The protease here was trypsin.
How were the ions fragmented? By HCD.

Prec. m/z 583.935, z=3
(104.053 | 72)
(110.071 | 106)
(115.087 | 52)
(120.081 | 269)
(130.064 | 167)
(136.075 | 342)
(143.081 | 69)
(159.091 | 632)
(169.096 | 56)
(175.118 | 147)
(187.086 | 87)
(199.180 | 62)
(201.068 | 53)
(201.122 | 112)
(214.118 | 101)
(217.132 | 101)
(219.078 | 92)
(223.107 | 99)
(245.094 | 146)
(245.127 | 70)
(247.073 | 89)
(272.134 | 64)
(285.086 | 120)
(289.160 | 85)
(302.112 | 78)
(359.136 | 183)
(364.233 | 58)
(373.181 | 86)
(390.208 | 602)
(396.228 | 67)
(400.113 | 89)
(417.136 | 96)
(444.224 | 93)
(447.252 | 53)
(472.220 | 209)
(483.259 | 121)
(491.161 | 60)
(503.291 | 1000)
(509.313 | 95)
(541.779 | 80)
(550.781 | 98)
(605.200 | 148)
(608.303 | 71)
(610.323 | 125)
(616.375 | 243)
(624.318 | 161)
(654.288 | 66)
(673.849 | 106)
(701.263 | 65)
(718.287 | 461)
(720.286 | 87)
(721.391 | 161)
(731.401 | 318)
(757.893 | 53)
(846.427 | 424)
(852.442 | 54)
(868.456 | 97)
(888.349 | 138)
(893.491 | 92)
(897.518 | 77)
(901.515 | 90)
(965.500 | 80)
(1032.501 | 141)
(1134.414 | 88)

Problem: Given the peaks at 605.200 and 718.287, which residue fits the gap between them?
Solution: Measured gap 113.087 versus residue mass 113.084: a match to leucine or isoleucine (L/I).

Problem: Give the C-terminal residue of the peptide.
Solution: Arginine, i.e. R.

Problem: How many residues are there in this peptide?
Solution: The peptide has 14 residues.

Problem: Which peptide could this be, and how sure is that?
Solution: MDPM(ox)NIWDDIITNR
Assignment confidence: high, 90%
Close rivals: M(ox)DPMNIWDDIITNR (very low, 10%)
Same sequence; the site is what is uncertain.

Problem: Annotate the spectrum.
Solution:
immonium M: 104.05
immonium W: 159.09
y1: 175.12
a2: 219.08
internal-PM(ox): 245.09
b2: 247.07
y2-NH3: 272.13
y2: 289.16
internal-WD: 302.11
internal-PM(ox)N: 359.14
y3-NH3: 373.18
y3: 390.21
internal-WDD: 417.14
internal-PM(ox)NI: 472.22
b4: 491.16
y4: 503.29
b5: 605.20
y5: 616.38
b6-CH4SO: 654.29
b6-NH3: 701.26
b6: 718.29
y6: 731.40
y7: 846.43
y8: 1032.50
b9: 1134.41